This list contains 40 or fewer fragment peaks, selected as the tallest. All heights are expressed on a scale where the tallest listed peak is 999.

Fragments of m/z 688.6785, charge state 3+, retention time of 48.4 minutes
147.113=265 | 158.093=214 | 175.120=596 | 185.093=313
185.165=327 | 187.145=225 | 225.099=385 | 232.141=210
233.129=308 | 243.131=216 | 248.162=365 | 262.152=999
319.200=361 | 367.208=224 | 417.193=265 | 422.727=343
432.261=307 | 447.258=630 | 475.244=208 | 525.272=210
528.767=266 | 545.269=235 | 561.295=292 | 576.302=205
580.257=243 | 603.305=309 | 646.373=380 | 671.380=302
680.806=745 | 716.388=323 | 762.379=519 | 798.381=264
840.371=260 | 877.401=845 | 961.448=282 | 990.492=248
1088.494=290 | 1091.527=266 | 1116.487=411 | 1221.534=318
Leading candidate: SHIHQLQETLDSNESIGR (prob. 99%)
Modifications: none
Elemental formula: C85H138N28O32
Error: +5.1 ppm
Matched intensity: 34%
Bonds covered: 11 of 17
Protein: YicC family protein (yicC, Q1Q4T4)
Location: 230-247
Annotated peaks: y1 = 175.120; y2 = 232.141; y4 = 432.261; y7 = 762.379; y8 = 877.401; y9 = 990.492; b2 = 225.099; b4 = 475.244; b5 = 603.305; b6 = 716.388; b7++ = 422.727; y1-NH3 = 158.093; b9-H2O++ = 528.767

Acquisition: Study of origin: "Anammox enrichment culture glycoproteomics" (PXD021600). Species listed for the study: Candidatus Kuenenia stuttgartensis and Candidatus Brocadia sapporoensis. Sample conditions: material: enrichment culture biomass. Proteolysis: trypsin. The mass spectrometer used was Q Exactive, with HCD as the fragmentation method.